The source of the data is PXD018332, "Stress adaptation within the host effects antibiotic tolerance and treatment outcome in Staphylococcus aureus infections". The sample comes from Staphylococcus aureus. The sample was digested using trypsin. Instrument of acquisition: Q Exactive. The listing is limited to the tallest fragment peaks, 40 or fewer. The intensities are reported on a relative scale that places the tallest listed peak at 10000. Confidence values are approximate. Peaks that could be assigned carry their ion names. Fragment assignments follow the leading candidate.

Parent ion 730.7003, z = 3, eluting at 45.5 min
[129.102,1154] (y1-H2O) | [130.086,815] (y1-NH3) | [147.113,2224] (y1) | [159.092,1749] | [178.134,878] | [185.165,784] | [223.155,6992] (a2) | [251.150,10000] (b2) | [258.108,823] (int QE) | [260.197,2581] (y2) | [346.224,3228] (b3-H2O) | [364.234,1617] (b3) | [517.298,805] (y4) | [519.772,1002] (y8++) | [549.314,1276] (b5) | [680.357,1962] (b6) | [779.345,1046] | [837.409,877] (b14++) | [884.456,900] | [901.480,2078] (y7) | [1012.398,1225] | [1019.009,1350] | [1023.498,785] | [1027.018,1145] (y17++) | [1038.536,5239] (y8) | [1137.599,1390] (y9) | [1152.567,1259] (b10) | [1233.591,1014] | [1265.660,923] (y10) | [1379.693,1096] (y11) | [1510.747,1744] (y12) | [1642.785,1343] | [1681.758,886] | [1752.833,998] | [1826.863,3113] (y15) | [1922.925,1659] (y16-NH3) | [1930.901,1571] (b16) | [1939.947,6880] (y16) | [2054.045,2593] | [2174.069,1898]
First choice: HLLGQMMNQVHQQQQELK
Confidence: very strong, 99%
Modifications: none
Chemical formula: C92H152N30O28S2
Theoretical neutral mass: 2189.0834 Da
Mass error: -2.0 ppm
Matched intensity: 78%
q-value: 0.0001
Taxon: Staphylococcus aureus
Residues the ladder does not order: G4-Q5, Q15-E16